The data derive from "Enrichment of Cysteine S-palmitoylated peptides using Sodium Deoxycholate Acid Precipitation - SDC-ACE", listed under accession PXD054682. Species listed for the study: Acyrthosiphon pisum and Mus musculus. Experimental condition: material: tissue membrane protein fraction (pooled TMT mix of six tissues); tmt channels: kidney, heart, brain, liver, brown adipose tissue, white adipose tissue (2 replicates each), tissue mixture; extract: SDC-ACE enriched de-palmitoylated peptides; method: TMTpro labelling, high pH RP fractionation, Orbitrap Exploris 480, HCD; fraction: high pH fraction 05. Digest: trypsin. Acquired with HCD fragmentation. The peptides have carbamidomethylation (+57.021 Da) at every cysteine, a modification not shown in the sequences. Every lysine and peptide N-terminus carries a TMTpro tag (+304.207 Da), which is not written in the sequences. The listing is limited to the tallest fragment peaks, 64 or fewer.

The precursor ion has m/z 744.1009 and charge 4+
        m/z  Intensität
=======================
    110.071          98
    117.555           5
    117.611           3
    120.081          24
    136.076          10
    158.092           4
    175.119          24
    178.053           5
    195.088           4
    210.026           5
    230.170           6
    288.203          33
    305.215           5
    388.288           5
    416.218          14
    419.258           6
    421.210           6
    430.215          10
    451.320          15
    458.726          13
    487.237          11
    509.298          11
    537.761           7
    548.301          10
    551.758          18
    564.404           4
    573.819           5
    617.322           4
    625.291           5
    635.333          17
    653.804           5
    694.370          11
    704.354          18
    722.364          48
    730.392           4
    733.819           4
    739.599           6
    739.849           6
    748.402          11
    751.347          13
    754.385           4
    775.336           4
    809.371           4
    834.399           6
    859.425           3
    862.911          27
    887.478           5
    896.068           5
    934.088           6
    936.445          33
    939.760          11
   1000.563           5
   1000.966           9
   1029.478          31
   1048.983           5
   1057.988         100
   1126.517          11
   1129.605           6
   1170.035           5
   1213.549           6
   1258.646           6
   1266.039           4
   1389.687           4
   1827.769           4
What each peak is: 1057.99 (y18^2); 110.07 (imm H); 722.36 (b4); 288.20 (y2); 936.45 (y15^2); 1029.48 (y17^2); 862.91 (y14^2); 175.12 (y1); 120.08 (imm F); 704.35 (b4-H2O); 551.76 (b8^2); 635.33 (b3); 458.73 (b6^2); 751.35 (y19^3); 509.30 (y8^2); 487.24 (b7^2); 694.37 (a4); 1126.52 (y19^2); 748.40 (y6); 548.30 (b2); 430.22 (b5^2); 1000.97 (y16^2); 739.85 (p-NH3^4); 421.21 (b5-H2O^2); 1213.55 (b19^2); 834.40 (y13^2); 419.26 (b1); 739.60 (p-H2O^4); 1129.61 (y9-NH3); 1258.65 (y10-NH3); 625.29 (b9^2); 305.22 (tag ion); 887.48 (y7-NH3); 1048.98 (y18-H2O^2); 1170.04 (y20^2); 1000.56 (y8-NH3); 653.80 (b10^2); 573.82 (y9^2); 896.07 (b21^3); 195.09 (internal HG); 1827.77 (b14); 754.39 (y12^2); 733.82 (b11^2); 809.37 (b19^3); 775.34 (b12-H2O^2); 617.32 (b3-H2O); 158.09 (y1-NH3); 730.39 (y6-H2O); 1389.69 (y11-NH3); 859.43 (b5)
Peptide candidates: {"NESSHGGEFGCTMEELRSLMELR": "near certain, 99%"}
PTMs: only the fixed ones
Elemental formula: C116[13C]7H198N34[15N]2O43S3
Mass error: -0.2 ppm
Share of listed intensity explained: 88%
Backbone bonds with an ion: 17 of 22
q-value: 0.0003
Source protein: Plasma membrane calcium-transporting ATPase 2 (Atp2b2, Q9R0K7)
Position in protein: 16-38